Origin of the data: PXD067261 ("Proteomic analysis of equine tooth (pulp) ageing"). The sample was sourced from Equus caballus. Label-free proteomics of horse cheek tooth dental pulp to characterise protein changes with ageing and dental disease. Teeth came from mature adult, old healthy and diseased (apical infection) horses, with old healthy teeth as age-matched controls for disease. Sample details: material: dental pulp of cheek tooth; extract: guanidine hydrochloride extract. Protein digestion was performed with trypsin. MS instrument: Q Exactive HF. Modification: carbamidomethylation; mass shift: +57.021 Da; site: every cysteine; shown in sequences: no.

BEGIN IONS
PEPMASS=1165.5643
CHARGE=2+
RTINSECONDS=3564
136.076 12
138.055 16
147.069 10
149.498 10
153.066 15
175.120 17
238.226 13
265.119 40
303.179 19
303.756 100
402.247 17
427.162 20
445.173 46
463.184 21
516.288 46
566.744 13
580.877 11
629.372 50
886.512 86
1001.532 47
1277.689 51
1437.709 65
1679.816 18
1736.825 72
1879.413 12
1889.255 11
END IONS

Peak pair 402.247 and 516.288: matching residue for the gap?
The separation is 114.041, consistent with asparagine (N) at residue mass 114.043.

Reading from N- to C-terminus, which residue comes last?
Arginine, written R.

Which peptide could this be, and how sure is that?
EYSTIGNQCIYDSGILNVQR
Confidence in the match: 99%
Also possible: none

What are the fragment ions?
- 136.076: Imm-Y
- 175.120: y1
- 265.119: a2
- 303.179: y2
- 402.247: y3
- 463.184: b4-18
- 516.288: y4
- 629.372: y5
- 886.512: y8
- 1001.532: y9
- 1277.689: y11
- 1437.709: y12
- 1679.816: y14
- 1736.825: y15

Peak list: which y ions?
y1, y2, y3, y4, y5, y8, y9, y11, y12, y14 and y15.

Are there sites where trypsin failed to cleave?
No site was missed.